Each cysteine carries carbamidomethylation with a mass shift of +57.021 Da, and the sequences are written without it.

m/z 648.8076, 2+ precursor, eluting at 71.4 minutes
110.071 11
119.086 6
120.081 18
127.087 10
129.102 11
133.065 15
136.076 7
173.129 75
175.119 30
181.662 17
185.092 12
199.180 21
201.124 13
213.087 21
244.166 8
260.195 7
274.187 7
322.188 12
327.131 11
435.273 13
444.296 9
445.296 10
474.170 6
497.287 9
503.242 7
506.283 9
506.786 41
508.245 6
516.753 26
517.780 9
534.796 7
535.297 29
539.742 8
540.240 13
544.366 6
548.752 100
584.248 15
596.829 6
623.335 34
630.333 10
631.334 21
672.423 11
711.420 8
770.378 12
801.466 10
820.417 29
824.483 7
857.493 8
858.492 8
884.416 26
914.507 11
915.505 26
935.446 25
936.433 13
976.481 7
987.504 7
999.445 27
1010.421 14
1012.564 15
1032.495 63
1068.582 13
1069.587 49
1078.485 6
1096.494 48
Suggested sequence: TVPDNM[+15.9949]GMLFR
Assignment confidence: 98%
Other candidates: none in contention
PTMs: oxidation on M6
Formula: C55H89N15O17S2
Theoretical neutral mass: 1295.6002 Da
Precursor mass error: +0.3 ppm
Measured neutral mass: 1295.601 Da
Residues whose order the peaks leave open: T1-V2, G7-M8
Assigned peaks: immonium F = 120.081, a2 = 173.129, y1 = 175.119, b2 = 201.124, y2 = 322.188, internal PDN = 327.131, y3 = 435.273, internal PDNM[+15.9949] = 474.170, y9-CH4SO²⁺ = 516.753, y9-H2O²⁺ = 539.742, y9-NH3²⁺ = 540.240, y9²⁺ = 548.752, y5 = 623.335, y6 = 770.378, y7-CH4SO = 820.417, y7 = 884.416, y8-CH4SO = 935.446, y8 = 999.445, y9-CH4SO = 1032.495, y9-H2O = 1078.485, y9 = 1096.494
Probably mixed in: LIGPGGEQVGIVR, charge 2, m/z 647.88; its peaks: y2 = 274.187, y4 = 444.296, y8 = 857.493, y9 = 914.507, y11 = 1068.582

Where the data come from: The sample analysed here came from Mycobacterium tuberculosis H37Rv. Cleavage enzyme: trypsin. Recorded on Orbitrap Eclipse.